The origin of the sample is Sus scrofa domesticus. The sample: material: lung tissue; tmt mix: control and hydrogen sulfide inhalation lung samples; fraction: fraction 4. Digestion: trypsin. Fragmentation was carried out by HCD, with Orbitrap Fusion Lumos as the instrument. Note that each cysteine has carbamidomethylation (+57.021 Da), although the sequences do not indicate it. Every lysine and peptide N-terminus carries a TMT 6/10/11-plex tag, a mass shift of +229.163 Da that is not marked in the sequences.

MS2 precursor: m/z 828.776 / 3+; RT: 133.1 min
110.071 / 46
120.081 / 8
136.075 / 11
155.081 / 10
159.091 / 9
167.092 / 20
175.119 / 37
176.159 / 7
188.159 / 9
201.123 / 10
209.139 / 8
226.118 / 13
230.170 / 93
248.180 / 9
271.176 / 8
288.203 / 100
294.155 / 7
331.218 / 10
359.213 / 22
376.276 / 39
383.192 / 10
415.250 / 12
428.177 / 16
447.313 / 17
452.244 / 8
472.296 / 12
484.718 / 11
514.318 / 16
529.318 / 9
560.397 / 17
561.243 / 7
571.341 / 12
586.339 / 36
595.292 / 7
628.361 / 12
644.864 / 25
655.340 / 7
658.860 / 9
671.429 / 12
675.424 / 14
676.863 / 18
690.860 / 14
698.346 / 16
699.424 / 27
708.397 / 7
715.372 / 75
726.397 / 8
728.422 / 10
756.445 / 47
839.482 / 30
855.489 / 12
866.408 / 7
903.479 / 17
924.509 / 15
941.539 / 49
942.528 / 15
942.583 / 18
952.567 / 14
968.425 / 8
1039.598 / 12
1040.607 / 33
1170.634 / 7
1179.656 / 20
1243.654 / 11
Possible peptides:
- ELGGLGM(+15.99)LSM(+15.99)GHVLIPQSDLR [high, 99%]
Modified residues: oxidation on M7 and oxidation on M10
Molecular formula: C104[13C]4H183N28[15N]O33S2
Backbone bonds with an ion: 12 of 20
Order taken from the database: L8-H12, P16-D19
Labelled peaks:
mz,ion
110.071,Imm-H
175.119,y1
201.123,int. LS
226.118,int. PQ
230.170,intact tag
271.176,y2-NH3
288.203,y2
294.155,int. GHV
331.218,a1
359.213,b1
428.177,int. PQSD
472.296,b2
529.318,b3
586.339,b4
671.429,a5
698.346,y6-NH3
699.424,b5
715.372,y6
756.445,b6
839.482,b7-CH4SO
903.479,b7
924.509,y8-NH3
941.539,y8
952.567,b8-CH4SO
1039.598,b9-CH4SO
1040.607,y9
1243.654,b11-CH4SO